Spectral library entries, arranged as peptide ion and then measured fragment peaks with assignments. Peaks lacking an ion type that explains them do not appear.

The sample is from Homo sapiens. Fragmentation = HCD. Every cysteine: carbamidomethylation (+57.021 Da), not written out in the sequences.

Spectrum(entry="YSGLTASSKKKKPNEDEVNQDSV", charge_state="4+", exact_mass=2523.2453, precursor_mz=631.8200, x=np.array([136.075,143.117,171.112,223.107,251.102,254.149,258.144,272.159,290.113,359.190,456.173,627.569,644.661,668.334,687.308,702.020,739.714,751.357,758.722,787.734,815.407,879.448,922.969,966.485,1002.010,1052.519,1373.609]), intensity=np.array([100,4,1,36,17,2,2,3,3,1,1,2,1,5,6,22,5,3,69,90,3,3,6,9,7,5,6]), ion=["Y immonium","int. GL-CO","int. GL","a2","b2","int. GLT-H2O","int. SGL","int. GLT","b3-H2O","int. SGLT","int. PNED","prec-NH3⁴⁺","y17³⁺","y18³⁺","y12²⁺","y19³⁺","y20³⁺","y13²⁺","y21³⁺","y22³⁺","y14²⁺","y15²⁺","y16²⁺","y17²⁺","y18²⁺","y19²⁺","y12"])
Reliability: almost certain, 99%

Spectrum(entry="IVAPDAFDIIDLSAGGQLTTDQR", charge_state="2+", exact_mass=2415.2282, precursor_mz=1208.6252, x=np.array([101.071,120.081,175.119,185.165,186.088,201.124,213.087,213.160,284.124,284.198,303.178,355.162,418.205,431.195,502.230,519.254,546.220,567.315,620.301,659.305,714.381,733.385,829.409,843.428,861.440,918.468,942.500,958.453,975.485,1046.526,1067.028,1102.542,1133.556,1246.645,1361.668,1456.741,1474.752,1587.839,1702.869,1849.935]), intensity=np.array([12,24,29,25,21,10,17,39,42,15,81,11,10,16,8,19,63,10,30,30,8,17,19,12,9,24,13,17,56,51,14,8,100,47,95,8,79,21,27,13]), ion=["Q immonium","F immonium","y1","a2","int. GQ","int. LS","int. PD","b2","int. APD","b3","y2","int. APDA","y3","int. PDAF","y4-NH3","y4","int. PDAFD","b6","y5","int. PDAFDI","b7","y6","b8","y7-H2O","y7","y8","b9","y9-NH3","y9","y10","y20²⁺","y21²⁺","y11","y12","y13","y14-H2O","y14","y15","y16","y17"])
Reliability: almost certain, 99%

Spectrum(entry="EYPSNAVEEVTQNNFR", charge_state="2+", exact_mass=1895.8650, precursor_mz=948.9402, x=np.array([136.075,157.096,175.119,185.092,202.082,265.118,281.125,293.113,299.134,322.188,370.172,436.231,469.240,550.273,598.283,644.268,662.279,678.330,761.352,762.360,779.381,793.883,794.374,802.885,872.386,878.447,1007.491,1118.525,1119.508,1136.531,1218.583,1235.601,1306.638,1420.679,1507.707,1604.766]), intensity=np.array([3,4,5,12,2,32,18,11,25,3,52,5,21,18,13,28,5,18,3,4,60,9,19,49,3,35,54,5,11,100,5,61,28,15,15,19]), ion=["Y immonium","int. PS-CO","y1","int. PS","int. SN","a2","int. PSN-H2O","b2","int. PSN","y2","int. PSNA","y3","int. PSNAV","y4","int. PSNAVE","b6-H2O","b6","y5","b7","y6-NH3","y6","y14-H2O²⁺","y14-NH3²⁺","y14²⁺","b8-H2O","y7","y8","y9-H2O","y9-NH3","y9","y10-NH3","y10","y11","y12","y13","y14"])
Reliability: almost certain, 99%

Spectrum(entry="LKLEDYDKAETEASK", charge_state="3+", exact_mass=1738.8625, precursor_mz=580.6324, x=np.array([129.103,130.087,136.076,147.114,201.088,203.104,213.089,215.140,216.136,225.162,231.099,234.146,242.188,243.135,244.132,245.079,302.138,305.184,337.264,355.273,358.163,434.227,486.260,517.267,535.277,628.788,646.311,664.318,717.352,735.358,863.451,978.476,1141.546,1256.570]), intensity=np.array([100,8,5,8,1,2,1,9,5,2,1,11,13,7,2,1,1,14,1,2,7,1,2,1,13,2,2,8,2,19,5,5,2,4]), ion=["y1-H2O","y1-NH3","Y immonium","y1","int. AE","int. ET-CO","int. ET-H2O","int. LE-CO","y2-H2O","b2-NH3","int. ET","y2","b2","int. LE","int. DK","int. ED","int. AET","y3","b3-H2O","b3","int. LED","y4","int. KLED","y5-H2O","y5","y11²⁺","y6-H2O","y6","y7-H2O","y7","y8","y9","y10","y11"])
Reliability: almost certain, 99%